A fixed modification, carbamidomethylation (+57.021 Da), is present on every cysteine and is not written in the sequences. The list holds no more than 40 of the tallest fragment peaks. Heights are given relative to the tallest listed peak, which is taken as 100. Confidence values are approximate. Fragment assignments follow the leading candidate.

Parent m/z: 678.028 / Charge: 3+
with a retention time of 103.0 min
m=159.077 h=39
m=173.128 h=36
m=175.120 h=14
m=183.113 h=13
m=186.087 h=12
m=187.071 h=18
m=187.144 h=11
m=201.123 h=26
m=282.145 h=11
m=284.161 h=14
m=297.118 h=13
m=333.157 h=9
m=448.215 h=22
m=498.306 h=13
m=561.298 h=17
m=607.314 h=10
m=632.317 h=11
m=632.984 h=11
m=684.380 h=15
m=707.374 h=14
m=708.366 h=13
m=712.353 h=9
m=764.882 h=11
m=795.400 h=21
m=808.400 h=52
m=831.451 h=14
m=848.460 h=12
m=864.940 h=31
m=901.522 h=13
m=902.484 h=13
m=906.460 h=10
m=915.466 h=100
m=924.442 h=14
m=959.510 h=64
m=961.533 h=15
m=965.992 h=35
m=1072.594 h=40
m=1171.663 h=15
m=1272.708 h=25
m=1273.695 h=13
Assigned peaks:
y4+: 498.306
y5+ +W: 684.380
y6+ +F: 831.451
y7+ +A: 902.484
y8+ +G: 959.510
y9+ +I: 1072.594
y10+ +V: 1171.663
y11+ +T: 1272.708
b2+ +DA: 187.071
b3-H2O+: 297.118
a2+: 159.077
GQF internal: 333.157
Leading candidate: DAQGQFLTVIGAFWHLTK
Posterior probability: 99%
Mods: none

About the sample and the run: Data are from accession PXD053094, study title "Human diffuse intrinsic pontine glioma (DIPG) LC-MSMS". The material is from Homo sapiens. Sample conditions: material: anti-Flag immunoprecipitate from whole-cell lysate; extract: Flag affinity pull-down, SDS-PAGE gel bands. The protein sample was treated with trypsin for digestion. MS/MS on Q Exactive HF, fragmentation by HCD.